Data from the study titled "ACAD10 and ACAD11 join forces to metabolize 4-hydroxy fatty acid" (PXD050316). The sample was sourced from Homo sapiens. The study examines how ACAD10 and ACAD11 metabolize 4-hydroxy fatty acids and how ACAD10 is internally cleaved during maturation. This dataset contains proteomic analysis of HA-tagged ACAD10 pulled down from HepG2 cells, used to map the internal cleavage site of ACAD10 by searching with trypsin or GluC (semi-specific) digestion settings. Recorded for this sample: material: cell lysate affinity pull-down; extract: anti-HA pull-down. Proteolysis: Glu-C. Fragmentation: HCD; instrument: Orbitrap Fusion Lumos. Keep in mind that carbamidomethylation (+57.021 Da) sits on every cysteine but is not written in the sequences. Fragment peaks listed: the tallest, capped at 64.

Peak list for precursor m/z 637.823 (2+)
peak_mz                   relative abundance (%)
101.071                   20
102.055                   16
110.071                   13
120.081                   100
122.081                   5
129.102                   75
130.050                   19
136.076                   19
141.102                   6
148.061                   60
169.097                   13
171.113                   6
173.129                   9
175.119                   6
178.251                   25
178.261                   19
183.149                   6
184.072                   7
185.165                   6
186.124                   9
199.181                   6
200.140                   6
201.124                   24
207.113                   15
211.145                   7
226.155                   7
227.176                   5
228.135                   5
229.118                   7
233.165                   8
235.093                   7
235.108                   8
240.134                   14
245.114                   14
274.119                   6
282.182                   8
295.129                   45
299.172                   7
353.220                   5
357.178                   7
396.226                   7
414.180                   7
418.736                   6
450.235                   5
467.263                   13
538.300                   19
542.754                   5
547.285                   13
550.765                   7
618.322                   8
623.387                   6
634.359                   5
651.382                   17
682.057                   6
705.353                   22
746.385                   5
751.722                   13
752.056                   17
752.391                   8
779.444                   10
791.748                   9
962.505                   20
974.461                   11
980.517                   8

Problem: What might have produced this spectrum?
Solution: APAINAIQGGSFE
P(correct): 99%
Other contenders: none close

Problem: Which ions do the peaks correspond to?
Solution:
y1 +E	148.061
y2 +F	295.129
b2 +AP	169.097
b3 +A	240.134
b4 +I	353.220
b5 +N	467.263
b6 +A	538.300
b7 +I	651.382
b8 +Q	779.444
b11 +GGS	980.517
y1-H2O	130.050
b5-NH3	450.235
b7-NH3	634.359
b11-H2O	962.505
a2	141.102
a7	623.387
internal-IN-CO	200.140
internal-SF-CO	207.113
internal-IN	228.135
internal-SF	235.108
internal-PAI	282.182
internal-AIN	299.172
internal-PAIN	396.226
imm Q	101.071
imm E	102.055
imm F	120.081

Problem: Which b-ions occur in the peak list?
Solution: b2, b3, b4, b5, b6, b7, b8 and b11.

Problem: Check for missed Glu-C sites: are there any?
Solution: Missed cleavages: none.

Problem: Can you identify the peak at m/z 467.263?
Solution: It is b5 at m/z 467.263: the first 5 residues (APAIN), charge 1+.